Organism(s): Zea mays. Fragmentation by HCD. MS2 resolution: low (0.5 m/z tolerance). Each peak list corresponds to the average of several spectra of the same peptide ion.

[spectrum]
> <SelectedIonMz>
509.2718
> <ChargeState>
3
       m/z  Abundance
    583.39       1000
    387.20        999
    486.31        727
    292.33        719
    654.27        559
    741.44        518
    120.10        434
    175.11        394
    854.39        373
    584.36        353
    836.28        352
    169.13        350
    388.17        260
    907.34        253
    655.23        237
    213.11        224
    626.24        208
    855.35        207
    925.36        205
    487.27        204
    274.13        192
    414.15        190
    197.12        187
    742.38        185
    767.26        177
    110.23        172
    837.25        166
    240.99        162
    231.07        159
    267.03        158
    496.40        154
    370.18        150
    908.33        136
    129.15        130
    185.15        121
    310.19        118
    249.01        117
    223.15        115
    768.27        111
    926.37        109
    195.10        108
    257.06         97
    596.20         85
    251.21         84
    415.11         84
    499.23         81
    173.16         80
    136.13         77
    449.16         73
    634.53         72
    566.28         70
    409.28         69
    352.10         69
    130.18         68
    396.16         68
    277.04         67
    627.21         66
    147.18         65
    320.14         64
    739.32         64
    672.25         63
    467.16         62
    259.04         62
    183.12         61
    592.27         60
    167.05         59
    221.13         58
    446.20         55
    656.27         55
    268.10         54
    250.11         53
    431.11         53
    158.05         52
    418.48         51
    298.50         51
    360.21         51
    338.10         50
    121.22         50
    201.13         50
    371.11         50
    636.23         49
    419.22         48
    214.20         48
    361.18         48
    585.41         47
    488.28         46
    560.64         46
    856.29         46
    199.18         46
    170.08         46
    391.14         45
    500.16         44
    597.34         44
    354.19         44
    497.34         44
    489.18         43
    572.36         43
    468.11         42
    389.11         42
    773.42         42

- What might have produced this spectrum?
  * EEFEHISAPVLVR 99%

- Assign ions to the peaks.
  120.10 F immonium, 158.05 y_1-NH3, 175.11 y_1, 231.07 a_2, 240.99 b_2-H2O, 259.04 b_2, 274.13 y_2, 292.33 y_5 2+, 370.18 y_3-NH3, 387.20 y_3, 388.17 y_3 iso1, 486.31 y_4, 487.27 y_4 iso1, 496.40 y_9 2+, 566.28 y_5-NH3, 583.39 y_5, 584.36 y_5 iso1, 654.27 y_6 or b_5-H2O, 672.25 b_5, 741.44 y_7, 742.38 y_7 iso1, 767.26 b_6-H2O, 768.27 b_6-H2O iso1, 854.39 y_8, 855.35 y_8 iso1, 925.36 b_8-H2O, 926.37 b_8-H2O iso1